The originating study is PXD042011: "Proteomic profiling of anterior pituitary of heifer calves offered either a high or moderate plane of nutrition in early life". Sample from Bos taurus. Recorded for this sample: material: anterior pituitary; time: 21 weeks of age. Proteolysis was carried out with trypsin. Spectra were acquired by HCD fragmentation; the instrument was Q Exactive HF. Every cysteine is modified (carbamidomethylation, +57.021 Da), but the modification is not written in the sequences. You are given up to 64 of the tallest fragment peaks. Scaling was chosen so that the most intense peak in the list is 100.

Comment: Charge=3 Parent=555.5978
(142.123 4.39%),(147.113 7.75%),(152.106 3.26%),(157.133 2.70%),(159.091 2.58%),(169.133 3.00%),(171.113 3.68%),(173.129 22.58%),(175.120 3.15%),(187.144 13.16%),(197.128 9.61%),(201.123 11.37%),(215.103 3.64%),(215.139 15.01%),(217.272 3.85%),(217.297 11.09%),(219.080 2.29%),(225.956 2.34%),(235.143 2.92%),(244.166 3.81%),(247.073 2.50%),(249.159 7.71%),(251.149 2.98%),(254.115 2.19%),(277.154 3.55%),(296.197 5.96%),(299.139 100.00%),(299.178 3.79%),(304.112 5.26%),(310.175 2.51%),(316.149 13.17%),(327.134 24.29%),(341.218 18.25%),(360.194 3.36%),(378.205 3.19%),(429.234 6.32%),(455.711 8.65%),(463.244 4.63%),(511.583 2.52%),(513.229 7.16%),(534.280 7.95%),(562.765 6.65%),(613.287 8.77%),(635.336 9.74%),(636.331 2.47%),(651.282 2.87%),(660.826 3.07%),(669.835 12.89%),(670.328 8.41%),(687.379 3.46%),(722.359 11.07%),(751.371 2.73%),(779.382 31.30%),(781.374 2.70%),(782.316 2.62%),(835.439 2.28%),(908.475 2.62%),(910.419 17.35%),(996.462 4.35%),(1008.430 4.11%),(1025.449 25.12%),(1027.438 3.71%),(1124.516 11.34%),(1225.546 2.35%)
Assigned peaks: 147.113: y1 +K, 463.244: y3 +CR, 534.280: y4 +A, 635.336: y5 +T, 722.359: y6 +S, 779.382: y7 +G, 910.419: y8 +M, 455.711: y8²⁺, 1025.449: y9 +D, 513.229: y9²⁺, 1124.516: y10 +V, 562.765: y10²⁺, 613.287: y11²⁺ +T, 669.835: y12²⁺ +L, 327.134: b2 +YY, 1008.430: y9-NH3, 660.826: y12-H2O²⁺, 299.139: a2, 173.129: int TV-CO, 187.144: int LT-CO, 197.128: int LT-H2O, 201.123: int TV, 215.103: int VD, 215.139: int LT, 219.080: int DM-CO, 247.073: int DM, 249.159: int YL-CO, 277.154: int YL, 316.149: int TVD, 360.194: int YLT-H2O, 378.205: int YLT, 429.234: int LTVD
Matches:
1) YYLTVDMGSTACRK	0.99
Modified residues: only the fixed ones
Error: +1.1 ppm
Share of listed intensity explained: 76%
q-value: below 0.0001
Source protein: Cystatin E/M (CST6, Q5DPW9)
Residues: 87-100
Protein's organism: Bos taurus
Observed mass: 1663.772 Da
Order not fixed by the main ion series: C12-R13